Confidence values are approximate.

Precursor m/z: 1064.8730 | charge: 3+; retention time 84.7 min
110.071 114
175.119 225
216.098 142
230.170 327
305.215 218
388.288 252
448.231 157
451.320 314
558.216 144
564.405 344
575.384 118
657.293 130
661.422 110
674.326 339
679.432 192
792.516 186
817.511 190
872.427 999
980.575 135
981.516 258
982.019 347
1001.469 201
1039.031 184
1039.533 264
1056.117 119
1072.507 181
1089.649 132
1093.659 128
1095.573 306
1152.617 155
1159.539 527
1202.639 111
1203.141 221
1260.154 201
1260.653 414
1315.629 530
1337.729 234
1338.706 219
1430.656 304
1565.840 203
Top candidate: TSNTNGVDTILDK(tmtpro)VDGVSAEPTPESWR [firm, 99%]
Monoisotopic mass: 3191.5907 Da
Error: +2.0 ppm
Bond coverage: 13 of 26
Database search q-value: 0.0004
Species: Mus musculus
Precursor neutral mass: 3191.597 Da
Order taken from the database: T1-D8, T9-I10, K13-V14, G16-V17, P21-T22, P23-E24, S25-W26
Ion assignments: 175.12 y1, 216.10 NT internal, 305.22 cleaved tag, 448.23 y3, 558.22 b6-NH3, 661.42 LDK(tmtpro) internal, 674.33 y5, 872.43 y7, 981.52 y15^2+, 982.02 y15^2+ isotope, 1001.47 y8, 1039.03 y16^2+, 1039.53 y16^2+ isotope, 1072.51 y9, 1095.57 y17^2+, 1159.54 y10, 1202.64 y19^2+, 1203.14 y19^2+ isotope, 1260.15 b22^2+, 1260.65 b22^2+ isotope, 1315.63 y12, 1430.66 y13

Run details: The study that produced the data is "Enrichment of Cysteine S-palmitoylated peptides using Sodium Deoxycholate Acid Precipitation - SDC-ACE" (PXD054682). Species listed for the study: Acyrthosiphon pisum and Mus musculus. Sample details: material: tissue membrane protein fraction (pooled TMT mix of six tissues); tmt channels: kidney, heart, brain, liver, brown adipose tissue, white adipose tissue (2 replicates each), tissue mixture; extract: SDC-ACE enriched de-palmitoylated peptides; method: TMTpro labelling, high pH RP fractionation, Orbitrap Exploris 480, HCD; fraction: high pH fraction 05. The digest was prepared with trypsin. Fragmentation was done with HCD.